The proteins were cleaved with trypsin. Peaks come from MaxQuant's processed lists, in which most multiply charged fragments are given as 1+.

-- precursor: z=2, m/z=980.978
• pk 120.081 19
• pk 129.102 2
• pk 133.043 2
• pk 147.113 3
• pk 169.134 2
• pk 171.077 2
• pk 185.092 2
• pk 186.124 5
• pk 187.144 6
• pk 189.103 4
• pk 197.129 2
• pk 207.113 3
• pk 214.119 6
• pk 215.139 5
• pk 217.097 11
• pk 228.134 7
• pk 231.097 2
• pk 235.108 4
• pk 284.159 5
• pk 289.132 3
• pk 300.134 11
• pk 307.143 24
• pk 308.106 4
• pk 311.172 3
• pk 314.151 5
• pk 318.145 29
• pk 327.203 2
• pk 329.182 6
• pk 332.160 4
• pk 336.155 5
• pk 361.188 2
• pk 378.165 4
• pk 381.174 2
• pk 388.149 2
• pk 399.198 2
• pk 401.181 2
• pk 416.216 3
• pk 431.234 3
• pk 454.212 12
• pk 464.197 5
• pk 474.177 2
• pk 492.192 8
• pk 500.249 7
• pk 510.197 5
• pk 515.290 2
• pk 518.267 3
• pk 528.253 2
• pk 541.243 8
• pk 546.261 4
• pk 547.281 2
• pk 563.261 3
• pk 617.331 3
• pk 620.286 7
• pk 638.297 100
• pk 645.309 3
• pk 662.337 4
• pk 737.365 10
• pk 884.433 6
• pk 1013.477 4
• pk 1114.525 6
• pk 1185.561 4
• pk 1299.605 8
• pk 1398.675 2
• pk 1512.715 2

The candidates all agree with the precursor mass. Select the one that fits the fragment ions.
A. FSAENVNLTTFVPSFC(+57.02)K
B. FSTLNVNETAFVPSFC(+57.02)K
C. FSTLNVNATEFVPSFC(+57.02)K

It is C, FSTLNVNATEFVPSFC(+57.02)K. In terms of matched b and y ions, the counts are 8 for A, 13 for B and 15 for C.

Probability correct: 99%
Annotated peaks: {"imm. F": 120.081, "y1-H2O": 129.102, "imm. C(cam)": 133.043, "y1": 147.113, "int. VP-CO": 169.134, "int. PS": 185.092, "int. NV-CO": 186.124, "int. TL-CO": 187.144, "int. VP": 197.129, "a2": 207.113, "int. NV": 214.119, "int. TL": 215.139, "b2-H2O": 217.097, "int. LN": 228.134, "int. TE": 231.097, "b2": 235.108, "int. VPS": 284.159, "y2-H2O": 289.132, "y2": 307.143, "int. FC(+57.02)": 308.106, "int. TLN-H2O": 311.172, "int. PSF-H2O": 314.151, "b3-H2O": 318.145, "int. LNV": 327.203, "int. TLN": 329.182, "int. PSF": 332.160, "b3": 336.155, "int. TEF": 378.165, "int. NVNA": 399.198, "int. STLN": 416.216, "y3": 454.212, "int. PSFC(+57.02)": 492.192, "y4": 541.243, "b5-NH3": 546.261, "y5-H2O": 620.286, "y5": 638.297, "y6": 737.365, "y7": 884.433, "y8": 1013.477, "y9": 1114.525, "y10": 1185.561, "y11": 1299.605, "y12": 1398.675, "y13": 1512.715}